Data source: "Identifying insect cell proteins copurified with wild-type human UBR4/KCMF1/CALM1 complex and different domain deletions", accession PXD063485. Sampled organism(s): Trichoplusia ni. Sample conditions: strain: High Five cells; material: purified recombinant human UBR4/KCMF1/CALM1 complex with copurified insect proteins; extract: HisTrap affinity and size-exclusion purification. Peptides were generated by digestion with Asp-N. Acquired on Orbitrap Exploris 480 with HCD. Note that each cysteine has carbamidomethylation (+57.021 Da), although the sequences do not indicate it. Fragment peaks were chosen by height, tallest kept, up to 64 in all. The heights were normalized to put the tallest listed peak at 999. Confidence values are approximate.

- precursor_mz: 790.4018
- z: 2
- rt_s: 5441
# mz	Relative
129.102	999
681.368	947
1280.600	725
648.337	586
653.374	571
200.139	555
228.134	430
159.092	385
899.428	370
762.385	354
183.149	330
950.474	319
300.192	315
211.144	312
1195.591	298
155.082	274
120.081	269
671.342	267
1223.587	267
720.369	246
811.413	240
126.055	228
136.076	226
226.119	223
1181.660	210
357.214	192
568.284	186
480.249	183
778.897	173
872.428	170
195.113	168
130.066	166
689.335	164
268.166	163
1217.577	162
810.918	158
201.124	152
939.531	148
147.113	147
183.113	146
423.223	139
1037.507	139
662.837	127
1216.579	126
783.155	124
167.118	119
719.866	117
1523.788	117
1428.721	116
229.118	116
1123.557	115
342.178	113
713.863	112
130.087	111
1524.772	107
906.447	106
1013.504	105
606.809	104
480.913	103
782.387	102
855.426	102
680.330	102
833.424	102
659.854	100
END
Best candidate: DRAGPALPGDSWGPLA
Reliability: 0.90
Formula: C70H106N20O22
Theoretical neutral mass: 1578.7791 Da
Mass error: +6.3 ppm
Cleavages seen: 7 of 15
Source protein: Uncharacterized protein LOC113496134 (LOC113496134, A0A7E5VRY9)
Taxon: Trichoplusia ni
Observed mass: 1578.789 Da
Order not fixed by the main ion series: D1-A6, P8-D10, L15-A16
Marked peaks: 159.09 = imm. W; 226.12 = internal AGP; 268.17 = internal LPG; 300.19 = y3; 357.21 = y4; 568.28 = b6; 653.37 = a7; 680.33 = b14-H2O^2; 681.37 = b7; 689.34 = b14^2; 899.43 = y9; 950.47 = b10; 1037.51 = b11; 1195.59 = a12; 1223.59 = b12; 1280.60 = b13